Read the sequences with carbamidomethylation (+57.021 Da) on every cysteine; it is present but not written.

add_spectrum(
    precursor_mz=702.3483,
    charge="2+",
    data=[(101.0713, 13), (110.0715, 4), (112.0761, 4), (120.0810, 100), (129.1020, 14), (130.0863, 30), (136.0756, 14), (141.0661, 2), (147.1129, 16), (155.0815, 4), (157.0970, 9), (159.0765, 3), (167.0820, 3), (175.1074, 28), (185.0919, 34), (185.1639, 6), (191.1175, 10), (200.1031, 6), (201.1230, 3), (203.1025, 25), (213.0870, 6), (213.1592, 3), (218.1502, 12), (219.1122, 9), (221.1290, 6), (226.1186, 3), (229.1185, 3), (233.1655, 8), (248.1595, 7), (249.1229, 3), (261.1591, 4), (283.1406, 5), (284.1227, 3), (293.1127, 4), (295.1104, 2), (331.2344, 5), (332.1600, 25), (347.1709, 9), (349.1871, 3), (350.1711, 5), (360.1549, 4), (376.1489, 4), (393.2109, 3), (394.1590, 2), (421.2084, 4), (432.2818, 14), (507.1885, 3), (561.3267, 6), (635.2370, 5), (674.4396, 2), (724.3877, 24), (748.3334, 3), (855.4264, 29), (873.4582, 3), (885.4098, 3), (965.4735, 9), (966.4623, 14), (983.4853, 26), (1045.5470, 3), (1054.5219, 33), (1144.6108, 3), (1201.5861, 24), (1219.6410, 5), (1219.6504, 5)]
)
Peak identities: {"Q immonium": 101.0713, "F immonium": 120.0810, "y1-H2O": 129.1020, "y1-NH3": 130.0863, "Y immonium": 136.0756, "y1": 147.1129, "a2": 175.1074, "b2-H2O": 185.0919, "internal FA-CO": 191.1175, "internal AQ": 200.1031, "y2-NH3": 201.1230, "b2": 203.1025, "y2": 218.1502, "internal FA": 219.1122, "internal TF-CO": 221.1290, "internal TF": 249.1229, "internal YE": 293.1127, "internal MY": 295.1104, "y3": 331.2344, "b3-H2O": 332.1600, "internal FAQ": 347.1709, "b3": 350.1711, "internal YET-H2O": 376.1489, "a4": 393.2109, "internal YET": 394.1590, "b4": 421.2084, "y4": 432.2818, "y5": 561.3267, "y6": 724.3877, "y7": 855.4264, "y8-H2O": 965.4735, "y8-NH3": 966.4623, "y8": 983.4853, "y9": 1054.5219, "y10": 1201.5861}
Peptide: TTFAQMYETIAK (very strong)
PTMs: none
Formula: C63H98N14O20S
Intensity explained: 83%
Backbone bonds with an ion: 10 of 11
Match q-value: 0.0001
From protein: Apolipoprotein A-Ia (apoa1a, O42363)
Location: 247-258
Taxon: Danio rerio
Order not shown by the fragments: none

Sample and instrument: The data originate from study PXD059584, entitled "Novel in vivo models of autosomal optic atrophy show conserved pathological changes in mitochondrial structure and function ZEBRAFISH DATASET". The material is from Danio rerio. Conditions of this sample: material: larval heads. The proteins underwent trypsin digestion. The mass spectrometer was Q Exactive. Multiply charged fragments may be listed at their singly charged m/z, since the data were charge-deconvoluted.